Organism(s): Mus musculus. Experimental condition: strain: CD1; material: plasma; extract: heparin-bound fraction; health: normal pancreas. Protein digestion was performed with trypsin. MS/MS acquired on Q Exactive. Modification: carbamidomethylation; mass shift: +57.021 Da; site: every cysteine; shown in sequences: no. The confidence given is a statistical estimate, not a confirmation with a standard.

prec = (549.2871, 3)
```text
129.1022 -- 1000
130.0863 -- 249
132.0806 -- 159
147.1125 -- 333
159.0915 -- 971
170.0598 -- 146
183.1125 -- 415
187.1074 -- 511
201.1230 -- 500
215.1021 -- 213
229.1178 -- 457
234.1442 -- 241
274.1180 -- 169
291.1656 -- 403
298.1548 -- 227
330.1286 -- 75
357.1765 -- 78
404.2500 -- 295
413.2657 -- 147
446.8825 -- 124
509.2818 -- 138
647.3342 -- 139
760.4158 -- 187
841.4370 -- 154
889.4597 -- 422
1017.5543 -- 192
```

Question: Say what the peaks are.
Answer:
147.11 y1
234.14 y2
291.17 y3
404.25 y4
647.33 y6
760.42 y7
889.46 y8
1017.55 y9
509.28 y9^2
229.12 b2
129.10 y1-H2O
130.09 y1-NH3
201.12 a2
187.11 int. DV-CO
215.10 int. DV
330.13 int. DVD
357.18 int. ELN
159.09 Imm-W

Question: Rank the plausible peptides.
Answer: LDVDWKELNELGSK
Probability correct: 0.99

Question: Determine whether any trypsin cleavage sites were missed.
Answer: 1, located after K6.

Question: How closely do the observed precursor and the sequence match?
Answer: The computed m/z is 549.2859; the error is therefore +2.2 ppm.

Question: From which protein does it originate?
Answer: Complement C2 (C2, P21180), residues 423 to 436 (other genes whose proteins hold it: 1).

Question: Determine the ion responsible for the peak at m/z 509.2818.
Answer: Peak m/z 509.2818 -> y9^2: the last 9 residues (KELNELGSK), charge 2+.